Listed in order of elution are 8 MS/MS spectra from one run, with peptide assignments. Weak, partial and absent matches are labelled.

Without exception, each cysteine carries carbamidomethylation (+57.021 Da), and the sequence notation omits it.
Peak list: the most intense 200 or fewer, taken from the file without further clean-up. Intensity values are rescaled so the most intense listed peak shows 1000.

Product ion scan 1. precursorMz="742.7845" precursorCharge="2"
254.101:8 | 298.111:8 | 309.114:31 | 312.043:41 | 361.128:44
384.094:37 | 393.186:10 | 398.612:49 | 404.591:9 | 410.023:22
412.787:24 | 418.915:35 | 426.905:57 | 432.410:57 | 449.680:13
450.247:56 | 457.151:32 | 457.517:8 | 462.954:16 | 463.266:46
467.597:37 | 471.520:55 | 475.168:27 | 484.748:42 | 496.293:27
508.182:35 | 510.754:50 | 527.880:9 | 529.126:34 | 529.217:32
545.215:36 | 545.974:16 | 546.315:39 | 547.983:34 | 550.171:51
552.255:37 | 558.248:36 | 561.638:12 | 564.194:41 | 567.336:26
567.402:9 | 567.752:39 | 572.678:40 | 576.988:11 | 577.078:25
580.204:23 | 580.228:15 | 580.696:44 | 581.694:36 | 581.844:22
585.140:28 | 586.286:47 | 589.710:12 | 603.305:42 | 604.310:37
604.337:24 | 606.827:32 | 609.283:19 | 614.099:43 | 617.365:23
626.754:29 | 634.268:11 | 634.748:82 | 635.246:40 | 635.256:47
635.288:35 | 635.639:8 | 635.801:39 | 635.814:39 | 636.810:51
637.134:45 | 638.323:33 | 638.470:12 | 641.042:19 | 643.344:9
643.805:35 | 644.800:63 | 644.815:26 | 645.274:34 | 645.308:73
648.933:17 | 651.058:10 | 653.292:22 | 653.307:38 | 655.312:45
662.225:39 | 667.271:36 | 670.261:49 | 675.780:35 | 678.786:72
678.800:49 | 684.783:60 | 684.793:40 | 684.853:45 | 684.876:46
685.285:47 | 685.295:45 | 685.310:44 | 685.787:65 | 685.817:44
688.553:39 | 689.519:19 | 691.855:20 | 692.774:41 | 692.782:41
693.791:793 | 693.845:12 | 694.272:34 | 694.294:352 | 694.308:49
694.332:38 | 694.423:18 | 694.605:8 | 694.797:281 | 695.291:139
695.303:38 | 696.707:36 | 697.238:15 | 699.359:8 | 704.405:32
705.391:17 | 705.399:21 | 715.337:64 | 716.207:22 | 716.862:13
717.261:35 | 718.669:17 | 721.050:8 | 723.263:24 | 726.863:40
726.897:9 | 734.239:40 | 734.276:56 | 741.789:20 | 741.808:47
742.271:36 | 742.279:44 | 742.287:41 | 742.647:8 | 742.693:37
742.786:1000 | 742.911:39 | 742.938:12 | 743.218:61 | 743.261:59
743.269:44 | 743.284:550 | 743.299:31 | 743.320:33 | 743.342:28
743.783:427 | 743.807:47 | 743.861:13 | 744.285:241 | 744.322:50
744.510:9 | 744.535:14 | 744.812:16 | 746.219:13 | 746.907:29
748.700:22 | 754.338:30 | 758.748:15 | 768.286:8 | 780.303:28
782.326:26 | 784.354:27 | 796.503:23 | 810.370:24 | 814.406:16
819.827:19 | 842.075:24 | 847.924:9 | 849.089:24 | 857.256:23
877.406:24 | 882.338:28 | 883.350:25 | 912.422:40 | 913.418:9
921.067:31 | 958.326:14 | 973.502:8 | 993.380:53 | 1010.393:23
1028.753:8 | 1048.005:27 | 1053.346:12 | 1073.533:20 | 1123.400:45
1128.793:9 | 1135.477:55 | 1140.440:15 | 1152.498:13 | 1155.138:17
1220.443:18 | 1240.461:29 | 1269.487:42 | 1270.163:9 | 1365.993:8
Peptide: SEEEQS[Phospho]SSS[Phospho]VKK (very weak, 35%); else SEEEQS[Phospho]S[Phospho]SSVKK (very weak, 30%); else SEEEQS[Phospho]SS[Phospho]SVKK (very weak, 20%)
Ions assigned for the first candidate:
* 457.151 = b4-18
* 475.168 = b4
* 617.365 = y6-98
* 634.748 = y10^2
* 635.246 = y10^2 M+1
* 635.256 = y10^2 M+1
* 693.791 = prec-98^2
* 694.294 = prec-98^2 M+1
* 715.337 = y6
* 734.276 = prec-17^2
* 742.786 = prec^2
* 784.354 = y7-98
* 857.256 = b7
* 882.338 = y7
* 912.422 = y8-98
* 913.418 = y8-98 M+1
* 993.380 = y8-17
* 1010.393 = y8
* 1240.461 = b11-98

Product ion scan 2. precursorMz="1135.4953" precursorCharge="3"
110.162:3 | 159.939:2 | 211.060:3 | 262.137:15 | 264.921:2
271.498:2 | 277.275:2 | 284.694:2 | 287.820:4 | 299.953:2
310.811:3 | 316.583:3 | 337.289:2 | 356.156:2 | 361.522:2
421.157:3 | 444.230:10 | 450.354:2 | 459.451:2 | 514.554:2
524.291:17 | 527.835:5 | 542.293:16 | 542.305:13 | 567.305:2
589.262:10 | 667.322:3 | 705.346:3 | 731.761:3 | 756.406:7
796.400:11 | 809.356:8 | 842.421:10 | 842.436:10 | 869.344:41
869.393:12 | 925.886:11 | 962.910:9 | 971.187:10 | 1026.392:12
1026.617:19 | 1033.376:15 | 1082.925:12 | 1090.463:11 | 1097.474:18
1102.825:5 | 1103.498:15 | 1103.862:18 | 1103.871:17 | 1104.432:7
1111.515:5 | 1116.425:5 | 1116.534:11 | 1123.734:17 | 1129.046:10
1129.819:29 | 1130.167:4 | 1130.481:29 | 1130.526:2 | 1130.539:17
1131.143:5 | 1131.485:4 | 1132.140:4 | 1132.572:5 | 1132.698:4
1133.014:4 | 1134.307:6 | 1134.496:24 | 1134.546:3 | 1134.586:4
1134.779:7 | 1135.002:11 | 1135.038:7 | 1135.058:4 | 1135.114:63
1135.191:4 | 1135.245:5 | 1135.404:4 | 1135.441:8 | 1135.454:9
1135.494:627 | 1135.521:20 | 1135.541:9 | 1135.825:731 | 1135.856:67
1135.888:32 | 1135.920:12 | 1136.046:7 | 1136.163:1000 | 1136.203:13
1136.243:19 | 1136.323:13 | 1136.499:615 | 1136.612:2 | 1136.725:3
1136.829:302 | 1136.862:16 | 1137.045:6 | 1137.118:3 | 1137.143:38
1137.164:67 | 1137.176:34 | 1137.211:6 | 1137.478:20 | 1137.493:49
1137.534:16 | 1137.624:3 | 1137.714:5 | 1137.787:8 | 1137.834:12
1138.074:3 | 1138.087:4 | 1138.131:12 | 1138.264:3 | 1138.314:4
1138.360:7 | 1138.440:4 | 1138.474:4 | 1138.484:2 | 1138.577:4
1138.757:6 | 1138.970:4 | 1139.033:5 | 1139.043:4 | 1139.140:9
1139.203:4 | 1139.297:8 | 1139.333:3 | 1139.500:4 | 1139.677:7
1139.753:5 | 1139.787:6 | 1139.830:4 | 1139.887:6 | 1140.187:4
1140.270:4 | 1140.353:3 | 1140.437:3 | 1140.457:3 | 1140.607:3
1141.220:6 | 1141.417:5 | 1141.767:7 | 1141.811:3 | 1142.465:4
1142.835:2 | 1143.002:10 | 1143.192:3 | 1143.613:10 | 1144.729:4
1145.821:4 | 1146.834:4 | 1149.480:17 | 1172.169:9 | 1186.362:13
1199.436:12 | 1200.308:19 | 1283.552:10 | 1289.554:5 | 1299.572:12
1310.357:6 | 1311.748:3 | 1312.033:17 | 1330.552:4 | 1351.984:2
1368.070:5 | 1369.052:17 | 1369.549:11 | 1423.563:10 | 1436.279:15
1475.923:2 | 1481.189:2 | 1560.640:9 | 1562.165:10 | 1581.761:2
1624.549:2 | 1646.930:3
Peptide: NAVASVQNGPGGGPSSSSIGSASKS[Phospho]DESSTEETDK (very weak, 20%); else NAVASVQNGPGGGPSSSSIGSAS[Phospho]KSDESSTEETDK (very weak, 20%); else NAVASVQNGPGGGPSSSSIGS[Phospho]ASKSDESSTEETDK (very weak, 10%); else NAVASVQNGPGGGPSSSSIGSASKSDES[Phospho]STEETDK (very weak, 5%)
Ions assigned for the first candidate:
* 262.137 = y2
* 524.291 = b6-18
* 542.293 = b6
* 809.356 = y7
* 869.344 = y16^2
* 925.886 = y17^2
* 1097.474 = y34^3
* 1102.825 = prec-98^3
* 1129.819 = prec-17^3
* 1133.014 = b25^2
* 1135.494 = prec^3
* 1135.825 = prec^3 M+1
* 1140.457 = y10
* 1289.554 = b28-18^2
* 1368.070 = y28^2
* 1423.563 = y29-17^2
* 1560.640 = y32^2

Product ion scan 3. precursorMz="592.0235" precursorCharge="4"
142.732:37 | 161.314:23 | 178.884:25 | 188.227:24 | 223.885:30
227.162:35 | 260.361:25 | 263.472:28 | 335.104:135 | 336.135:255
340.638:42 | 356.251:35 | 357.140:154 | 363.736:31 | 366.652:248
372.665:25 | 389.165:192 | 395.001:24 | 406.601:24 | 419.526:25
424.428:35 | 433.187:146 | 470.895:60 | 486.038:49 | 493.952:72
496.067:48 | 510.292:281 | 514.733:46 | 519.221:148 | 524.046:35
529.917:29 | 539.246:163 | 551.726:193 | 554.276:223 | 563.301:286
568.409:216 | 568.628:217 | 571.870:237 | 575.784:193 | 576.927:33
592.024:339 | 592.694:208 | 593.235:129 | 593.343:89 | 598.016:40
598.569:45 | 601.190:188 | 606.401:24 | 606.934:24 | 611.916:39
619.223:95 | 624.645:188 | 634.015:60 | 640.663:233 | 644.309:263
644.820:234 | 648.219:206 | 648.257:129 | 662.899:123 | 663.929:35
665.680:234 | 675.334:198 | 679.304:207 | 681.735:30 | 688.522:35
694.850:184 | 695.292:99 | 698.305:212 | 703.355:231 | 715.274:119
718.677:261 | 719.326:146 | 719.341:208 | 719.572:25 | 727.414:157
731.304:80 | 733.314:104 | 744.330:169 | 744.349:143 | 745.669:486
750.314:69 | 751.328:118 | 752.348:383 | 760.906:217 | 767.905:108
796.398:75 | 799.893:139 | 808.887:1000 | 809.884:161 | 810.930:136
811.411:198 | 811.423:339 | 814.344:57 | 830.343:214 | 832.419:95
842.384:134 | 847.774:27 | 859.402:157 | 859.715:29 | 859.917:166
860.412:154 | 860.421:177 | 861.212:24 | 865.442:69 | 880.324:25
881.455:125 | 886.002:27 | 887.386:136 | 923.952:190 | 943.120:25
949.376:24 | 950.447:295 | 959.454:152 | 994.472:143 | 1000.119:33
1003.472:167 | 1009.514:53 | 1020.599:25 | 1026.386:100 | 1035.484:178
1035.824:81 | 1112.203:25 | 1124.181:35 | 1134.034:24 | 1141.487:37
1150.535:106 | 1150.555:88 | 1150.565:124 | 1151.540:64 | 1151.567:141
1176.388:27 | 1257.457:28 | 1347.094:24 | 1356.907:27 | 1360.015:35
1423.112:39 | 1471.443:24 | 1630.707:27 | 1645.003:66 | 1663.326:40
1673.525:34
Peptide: LCSSAETLESHPDIGKST[Phospho]PQK (weak, 60%); else LCSSAETLESHPDIGKS[Phospho]TPQK (very weak, 25%)
Ions assigned for the first candidate:
* 335.104 = int CSS
* 389.165 = int SAET
* 519.221 = b5
* 575.784 = y10^2
* 592.024 = prec^4
* 644.309 = y11^2
* 648.257 = b6
* 679.304 = y12-17^2
* 703.355 = y13-98^2
* 727.414 = y7-98
* 731.304 = b7-18
* 751.328 = y20^3
* 752.348 = y13^2
* 799.893 = y14-18^2
* 808.887 = y14^2
* 859.402 = y15^2
* 950.447 = y17-18^2
* 959.454 = y17^2
* 994.472 = y18-17^2
* 1035.484 = y9-18
* 1150.555 = y10

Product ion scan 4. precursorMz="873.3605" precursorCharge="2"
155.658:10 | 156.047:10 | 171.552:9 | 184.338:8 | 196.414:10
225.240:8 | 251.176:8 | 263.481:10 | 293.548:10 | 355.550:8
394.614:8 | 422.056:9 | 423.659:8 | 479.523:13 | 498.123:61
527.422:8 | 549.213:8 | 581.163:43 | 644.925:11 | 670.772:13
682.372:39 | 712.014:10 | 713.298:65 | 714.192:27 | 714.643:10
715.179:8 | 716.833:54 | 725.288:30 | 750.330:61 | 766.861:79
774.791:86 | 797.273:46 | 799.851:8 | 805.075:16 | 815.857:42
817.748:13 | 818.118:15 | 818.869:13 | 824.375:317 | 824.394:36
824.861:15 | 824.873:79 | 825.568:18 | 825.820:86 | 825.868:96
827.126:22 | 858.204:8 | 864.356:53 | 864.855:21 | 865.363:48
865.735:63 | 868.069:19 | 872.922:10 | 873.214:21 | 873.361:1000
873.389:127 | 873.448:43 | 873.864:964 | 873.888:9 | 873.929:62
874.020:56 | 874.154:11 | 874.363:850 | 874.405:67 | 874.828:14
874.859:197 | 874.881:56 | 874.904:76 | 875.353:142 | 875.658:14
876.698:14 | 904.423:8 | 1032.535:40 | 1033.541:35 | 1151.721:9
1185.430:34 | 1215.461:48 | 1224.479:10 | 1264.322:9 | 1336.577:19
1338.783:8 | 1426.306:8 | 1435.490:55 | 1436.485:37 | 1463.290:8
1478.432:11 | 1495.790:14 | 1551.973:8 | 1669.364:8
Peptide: DTS[Phospho]QSDKDLDDALDK (very weak, 35%); else DTSQS[Phospho]DKDLDDALDK (very weak, 35%); else DT[Phospho]SQSDKDLDDALDK (very weak, 20%)
Ions assigned for the first candidate:
* 498.123 = int S[Phospho]QSD
* 581.163 = b5-18
* 714.192 = b6
* 766.861 = y14-98^2
* 815.857 = y14^2
* 824.375 = prec-98^2
* 824.873 = prec-98^2 M+1
* 864.356 = prec-18^2
* 864.855 = prec-18^2 M+1
* 873.361 = prec^2
* 873.864 = prec^2 M+1
* 904.423 = y8
* 1032.535 = y9
* 1033.541 = y9 M+1
* 1185.430 = b10

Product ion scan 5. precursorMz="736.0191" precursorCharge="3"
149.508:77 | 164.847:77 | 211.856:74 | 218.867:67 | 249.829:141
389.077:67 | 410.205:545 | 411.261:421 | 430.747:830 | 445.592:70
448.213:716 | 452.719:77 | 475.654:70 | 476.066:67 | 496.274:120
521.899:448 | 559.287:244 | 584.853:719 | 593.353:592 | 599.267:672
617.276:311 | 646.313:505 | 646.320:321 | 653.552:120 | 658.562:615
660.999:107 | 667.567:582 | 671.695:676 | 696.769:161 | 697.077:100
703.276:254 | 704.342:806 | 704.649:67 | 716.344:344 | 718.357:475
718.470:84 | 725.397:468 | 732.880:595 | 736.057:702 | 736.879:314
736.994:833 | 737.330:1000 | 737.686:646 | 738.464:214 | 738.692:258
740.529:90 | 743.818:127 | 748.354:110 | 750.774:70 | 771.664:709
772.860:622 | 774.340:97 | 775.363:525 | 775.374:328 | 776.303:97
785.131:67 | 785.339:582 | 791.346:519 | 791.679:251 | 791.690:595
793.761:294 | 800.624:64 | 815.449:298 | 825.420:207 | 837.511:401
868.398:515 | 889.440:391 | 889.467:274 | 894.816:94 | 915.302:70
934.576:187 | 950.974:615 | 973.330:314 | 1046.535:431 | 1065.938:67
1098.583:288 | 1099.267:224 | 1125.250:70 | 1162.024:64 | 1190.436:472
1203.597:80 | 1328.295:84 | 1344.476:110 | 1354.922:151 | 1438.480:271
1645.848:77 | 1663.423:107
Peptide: SDSQQAVKS[Phospho]PPLLESPDATR (very weak, 35%); else S[Phospho]DSQQAVKSPPLLESPDATR (very weak, 15%); else SDS[Phospho]QQAVKSPPLLESPDATR (very weak, 10%)
Ions assigned for the first candidate:
* 559.287 = y5
* 646.313 = y6
* 716.344 = b13^2
* 775.363 = y7
* 1098.583 = y10

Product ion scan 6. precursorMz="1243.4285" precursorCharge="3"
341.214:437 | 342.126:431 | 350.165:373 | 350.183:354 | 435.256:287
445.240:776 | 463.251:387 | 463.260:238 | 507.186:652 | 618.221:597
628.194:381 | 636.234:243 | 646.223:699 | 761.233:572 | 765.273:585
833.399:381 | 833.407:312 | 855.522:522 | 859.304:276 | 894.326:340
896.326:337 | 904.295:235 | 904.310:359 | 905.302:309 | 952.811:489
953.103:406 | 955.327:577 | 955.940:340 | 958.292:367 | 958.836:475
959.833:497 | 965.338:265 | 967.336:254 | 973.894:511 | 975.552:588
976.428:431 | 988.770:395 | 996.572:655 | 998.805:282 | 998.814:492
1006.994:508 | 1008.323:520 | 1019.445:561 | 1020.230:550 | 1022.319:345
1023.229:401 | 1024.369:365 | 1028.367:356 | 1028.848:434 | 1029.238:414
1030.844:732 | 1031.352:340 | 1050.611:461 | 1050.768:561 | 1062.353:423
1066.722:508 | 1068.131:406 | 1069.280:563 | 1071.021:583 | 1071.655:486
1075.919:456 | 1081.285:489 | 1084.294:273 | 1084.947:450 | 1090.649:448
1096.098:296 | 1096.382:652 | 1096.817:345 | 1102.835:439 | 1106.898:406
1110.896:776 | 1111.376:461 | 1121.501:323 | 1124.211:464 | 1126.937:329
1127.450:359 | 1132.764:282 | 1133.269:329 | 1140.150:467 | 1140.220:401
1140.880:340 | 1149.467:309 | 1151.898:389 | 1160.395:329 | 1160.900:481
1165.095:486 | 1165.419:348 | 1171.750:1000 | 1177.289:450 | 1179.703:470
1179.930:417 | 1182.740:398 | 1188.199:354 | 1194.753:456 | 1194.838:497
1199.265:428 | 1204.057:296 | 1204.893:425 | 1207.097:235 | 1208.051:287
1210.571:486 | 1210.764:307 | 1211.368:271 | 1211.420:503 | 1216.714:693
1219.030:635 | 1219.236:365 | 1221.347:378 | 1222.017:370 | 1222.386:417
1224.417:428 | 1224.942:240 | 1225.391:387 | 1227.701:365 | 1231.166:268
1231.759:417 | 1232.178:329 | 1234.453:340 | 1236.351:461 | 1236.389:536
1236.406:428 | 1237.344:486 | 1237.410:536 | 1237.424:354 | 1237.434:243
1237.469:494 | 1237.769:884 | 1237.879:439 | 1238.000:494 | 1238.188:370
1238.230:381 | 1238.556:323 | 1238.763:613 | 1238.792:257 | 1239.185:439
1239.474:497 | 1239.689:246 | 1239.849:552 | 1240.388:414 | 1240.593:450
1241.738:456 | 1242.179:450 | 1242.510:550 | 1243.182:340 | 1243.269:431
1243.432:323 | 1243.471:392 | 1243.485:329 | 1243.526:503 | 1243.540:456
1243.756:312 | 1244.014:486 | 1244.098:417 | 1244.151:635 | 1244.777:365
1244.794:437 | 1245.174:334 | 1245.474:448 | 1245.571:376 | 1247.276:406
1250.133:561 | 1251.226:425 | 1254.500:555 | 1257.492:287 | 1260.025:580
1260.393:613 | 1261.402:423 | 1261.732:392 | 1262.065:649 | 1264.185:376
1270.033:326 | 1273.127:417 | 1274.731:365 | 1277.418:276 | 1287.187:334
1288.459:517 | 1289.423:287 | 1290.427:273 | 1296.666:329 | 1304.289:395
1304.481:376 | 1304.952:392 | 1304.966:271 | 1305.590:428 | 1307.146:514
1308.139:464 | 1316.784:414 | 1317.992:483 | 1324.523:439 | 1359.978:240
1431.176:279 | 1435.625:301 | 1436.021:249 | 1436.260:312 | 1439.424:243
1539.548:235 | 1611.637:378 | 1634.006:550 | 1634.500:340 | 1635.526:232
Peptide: VYS[Phospho]LPDGTFS[Phospho]SDEDEEEEEEEEEEEEEEET (very weak, 10%); else VYSLPDGTFS[Phospho]S[Phospho]DEDEEEEEEEEEEEEEEET (very weak, 10%); else VYS[Phospho]LPDGTFSS[Phospho]DEDEEEEEEEEEEEEEEET (very weak, 5%); else VYSLPDGT[Phospho]FS[Phospho]SDEDEEEEEEEEEEEEEEET (very weak, 5%)
Ions assigned for the first candidate:
* 445.240 = b4-98
* 507.186 = y4
* 618.221 = y5-18
* 636.234 = y5
* 765.273 = y6
* 894.326 = y7
* 1210.764 = prec-98^3
* 1237.410 = prec-18^3
* 1237.769 = prec-17^3
* 1243.432 = prec^3
* 1539.548 = y12

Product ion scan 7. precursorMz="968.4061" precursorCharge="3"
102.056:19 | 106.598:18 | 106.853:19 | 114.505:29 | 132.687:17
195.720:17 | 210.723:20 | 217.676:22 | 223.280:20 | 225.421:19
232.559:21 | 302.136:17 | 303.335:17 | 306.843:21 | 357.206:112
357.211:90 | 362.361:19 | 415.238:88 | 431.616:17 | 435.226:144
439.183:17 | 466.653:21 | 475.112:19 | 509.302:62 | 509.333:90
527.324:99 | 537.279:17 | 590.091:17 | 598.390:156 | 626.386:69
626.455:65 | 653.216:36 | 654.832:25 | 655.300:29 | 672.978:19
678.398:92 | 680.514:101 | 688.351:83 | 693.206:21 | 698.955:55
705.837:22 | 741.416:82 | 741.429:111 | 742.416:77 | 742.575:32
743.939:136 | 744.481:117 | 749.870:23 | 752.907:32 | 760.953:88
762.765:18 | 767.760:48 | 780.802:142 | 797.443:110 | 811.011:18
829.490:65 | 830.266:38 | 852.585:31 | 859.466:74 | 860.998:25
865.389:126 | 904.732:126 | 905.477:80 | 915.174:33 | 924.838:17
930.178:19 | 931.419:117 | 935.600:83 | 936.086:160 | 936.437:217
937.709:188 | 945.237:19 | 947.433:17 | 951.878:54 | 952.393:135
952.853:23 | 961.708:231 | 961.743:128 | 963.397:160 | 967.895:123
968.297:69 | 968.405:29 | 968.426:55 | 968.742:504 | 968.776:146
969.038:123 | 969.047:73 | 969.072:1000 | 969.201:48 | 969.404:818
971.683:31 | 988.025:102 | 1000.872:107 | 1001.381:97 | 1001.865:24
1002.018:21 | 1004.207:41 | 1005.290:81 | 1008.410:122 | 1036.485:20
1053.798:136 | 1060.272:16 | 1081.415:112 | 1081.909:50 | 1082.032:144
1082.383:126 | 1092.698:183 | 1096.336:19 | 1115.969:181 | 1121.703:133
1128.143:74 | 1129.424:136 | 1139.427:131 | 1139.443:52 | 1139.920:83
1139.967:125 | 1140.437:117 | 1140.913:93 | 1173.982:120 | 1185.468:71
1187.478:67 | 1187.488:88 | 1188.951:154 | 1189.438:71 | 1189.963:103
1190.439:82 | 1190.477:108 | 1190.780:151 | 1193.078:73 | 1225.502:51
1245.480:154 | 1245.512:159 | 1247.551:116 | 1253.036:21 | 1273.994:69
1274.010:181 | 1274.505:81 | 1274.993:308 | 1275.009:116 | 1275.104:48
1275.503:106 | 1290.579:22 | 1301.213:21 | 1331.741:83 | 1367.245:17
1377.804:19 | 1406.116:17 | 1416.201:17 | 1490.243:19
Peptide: GSLVGLVDYPDDEEEDEEEESS[Phospho]PRK (very weak, 30%); else GSLVGLVDYPDDEEEDEEEES[Phospho]SPRK (very weak, 15%); else GSLVGLVDY[Phospho]PDDEEEDEEEESSPRK (very weak, 15%)
Ions assigned for the first candidate:
* 102.056 = imm. E
* 357.211 = b4
* 509.302 = b6-18
* 527.324 = b6
* 598.390 = a7
* 626.386 = b7
* 741.416 = b8
* 742.416 = b8 M+1
* 968.405 = prec^3
* 1139.427 = y18^2
* 1139.920 = y18^2 M+1
* 1139.967 = y19-98^2
* 1188.951 = y19^2
* 1245.480 = y20^2
* 1273.994 = y21^2
* 1274.505 = y21^2 M+1
* 1275.009 = y21^2 M+2
* 1275.503 = y21^2 M+3

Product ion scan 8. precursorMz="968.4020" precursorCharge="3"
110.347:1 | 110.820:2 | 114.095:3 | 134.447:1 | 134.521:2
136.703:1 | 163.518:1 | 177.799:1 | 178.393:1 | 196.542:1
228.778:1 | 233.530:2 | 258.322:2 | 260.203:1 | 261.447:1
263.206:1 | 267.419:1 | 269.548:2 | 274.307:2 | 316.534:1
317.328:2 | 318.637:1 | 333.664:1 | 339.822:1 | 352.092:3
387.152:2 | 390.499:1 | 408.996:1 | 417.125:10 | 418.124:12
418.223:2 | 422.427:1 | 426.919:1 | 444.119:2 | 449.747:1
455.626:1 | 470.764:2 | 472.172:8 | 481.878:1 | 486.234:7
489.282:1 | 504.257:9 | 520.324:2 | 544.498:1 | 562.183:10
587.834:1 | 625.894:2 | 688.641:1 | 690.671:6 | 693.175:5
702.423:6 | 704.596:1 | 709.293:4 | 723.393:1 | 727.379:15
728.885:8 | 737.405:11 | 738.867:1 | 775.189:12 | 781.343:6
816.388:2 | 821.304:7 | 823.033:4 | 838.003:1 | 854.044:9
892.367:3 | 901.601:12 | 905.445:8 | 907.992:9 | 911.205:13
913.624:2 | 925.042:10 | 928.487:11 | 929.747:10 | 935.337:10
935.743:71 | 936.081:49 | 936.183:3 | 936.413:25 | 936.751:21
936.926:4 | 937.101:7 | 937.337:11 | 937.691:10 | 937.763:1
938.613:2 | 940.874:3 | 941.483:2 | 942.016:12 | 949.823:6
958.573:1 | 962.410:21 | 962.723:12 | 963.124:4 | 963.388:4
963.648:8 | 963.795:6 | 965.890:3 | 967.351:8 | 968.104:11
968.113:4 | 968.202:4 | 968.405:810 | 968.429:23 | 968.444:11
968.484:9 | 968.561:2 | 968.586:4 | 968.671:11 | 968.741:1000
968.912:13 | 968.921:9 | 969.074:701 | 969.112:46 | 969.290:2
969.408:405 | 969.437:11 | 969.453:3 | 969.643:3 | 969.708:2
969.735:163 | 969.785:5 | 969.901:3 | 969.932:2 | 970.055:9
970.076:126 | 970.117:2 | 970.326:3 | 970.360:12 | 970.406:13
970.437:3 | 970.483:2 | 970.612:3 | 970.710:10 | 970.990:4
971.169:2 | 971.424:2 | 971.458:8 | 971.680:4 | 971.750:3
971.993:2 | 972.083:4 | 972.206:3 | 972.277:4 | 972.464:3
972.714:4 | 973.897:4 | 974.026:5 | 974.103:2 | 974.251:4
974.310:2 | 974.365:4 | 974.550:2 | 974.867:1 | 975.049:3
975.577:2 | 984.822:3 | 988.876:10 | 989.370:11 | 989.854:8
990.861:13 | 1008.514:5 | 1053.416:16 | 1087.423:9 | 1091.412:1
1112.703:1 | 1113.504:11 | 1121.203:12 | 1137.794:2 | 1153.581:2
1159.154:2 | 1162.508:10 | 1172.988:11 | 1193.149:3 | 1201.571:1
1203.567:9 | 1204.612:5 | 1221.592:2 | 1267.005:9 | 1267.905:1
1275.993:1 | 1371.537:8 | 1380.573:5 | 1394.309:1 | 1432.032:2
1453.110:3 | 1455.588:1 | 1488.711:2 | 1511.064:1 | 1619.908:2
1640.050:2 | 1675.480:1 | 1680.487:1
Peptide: DDDAYKTEDS[Phospho]DDIHFEPVVQMPEK (weak, 60%); else DDDAY[Phospho]KTEDSDDIHFEPVVQMPEK (very weak, 20%)
Ions assigned for the first candidate:
* 417.125 = b4
* 486.234 = y4-18
* 504.257 = y4
* 562.183 = b5-18
* 727.379 = y12^2
* 935.743 = prec-98^3
* 936.081 = prec-98^3 M+1
* 936.413 = prec-98^3 M+2
* 936.751 = prec-98^3 M+3
* 962.410 = prec-18^3
* 962.723 = prec-17^3
* 968.405 = prec^3
* 988.876 = b16^2
* 989.370 = b16^2 M+1
* 1053.416 = b9
* 1113.504 = y19-98^2
* 1162.508 = y19^2

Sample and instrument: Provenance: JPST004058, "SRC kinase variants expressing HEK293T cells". The sample is from Homo sapiens. Recorded for this sample: strain: HEK293T; material: cell lysate; extract: TiO2 phosphopeptide enrichment; genotype: GFP only (control). Enzyme used for proteolysis: trypsin.